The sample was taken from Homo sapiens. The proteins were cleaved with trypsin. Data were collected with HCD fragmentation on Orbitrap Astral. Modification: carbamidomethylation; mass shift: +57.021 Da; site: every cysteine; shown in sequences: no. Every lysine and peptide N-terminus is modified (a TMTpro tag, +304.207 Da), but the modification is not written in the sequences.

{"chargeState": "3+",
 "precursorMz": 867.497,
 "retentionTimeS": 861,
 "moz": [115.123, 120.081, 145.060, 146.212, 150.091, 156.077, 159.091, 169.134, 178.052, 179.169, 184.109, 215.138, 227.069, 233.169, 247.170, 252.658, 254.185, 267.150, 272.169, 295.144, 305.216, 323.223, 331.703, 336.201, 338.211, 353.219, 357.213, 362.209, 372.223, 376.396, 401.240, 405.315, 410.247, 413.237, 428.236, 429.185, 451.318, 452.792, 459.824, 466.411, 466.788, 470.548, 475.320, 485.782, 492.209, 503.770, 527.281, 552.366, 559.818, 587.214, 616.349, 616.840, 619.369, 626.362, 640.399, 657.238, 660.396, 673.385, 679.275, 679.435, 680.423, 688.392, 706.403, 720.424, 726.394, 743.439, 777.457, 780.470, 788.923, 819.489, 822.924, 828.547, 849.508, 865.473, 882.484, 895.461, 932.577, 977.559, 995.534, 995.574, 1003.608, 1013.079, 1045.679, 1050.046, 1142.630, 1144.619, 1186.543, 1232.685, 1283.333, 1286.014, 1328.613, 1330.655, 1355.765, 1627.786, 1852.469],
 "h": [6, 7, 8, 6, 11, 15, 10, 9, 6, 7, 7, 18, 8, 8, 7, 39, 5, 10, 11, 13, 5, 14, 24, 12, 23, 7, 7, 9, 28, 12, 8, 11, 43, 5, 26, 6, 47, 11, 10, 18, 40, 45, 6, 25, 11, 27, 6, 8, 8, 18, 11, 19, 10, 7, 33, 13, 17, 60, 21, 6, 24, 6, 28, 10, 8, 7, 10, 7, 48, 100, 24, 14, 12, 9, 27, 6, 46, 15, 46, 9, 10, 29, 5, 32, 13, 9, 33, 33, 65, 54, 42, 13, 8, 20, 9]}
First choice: QATTIIADNIIFLSDQTK 99%
Matched intensity: 22%
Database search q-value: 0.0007
Protein's organism: Homo sapiens
Measured neutral mass: 2599.469 Da
Fragment matches: 120.081 [Imm-F]; 413.237 [int(IIAD)]; 451.318 [y1]; 552.366 [y2]; 680.423 [y3]; 688.392 [b4-18]; 706.403 [b4]; 819.489 [b5]; 882.484 [y5]; 932.577 [b6]; 977.559 [y6-18]; 995.574 [y6]; 1003.608 [b7]; 1142.630 [y7]; 1232.685 [b9]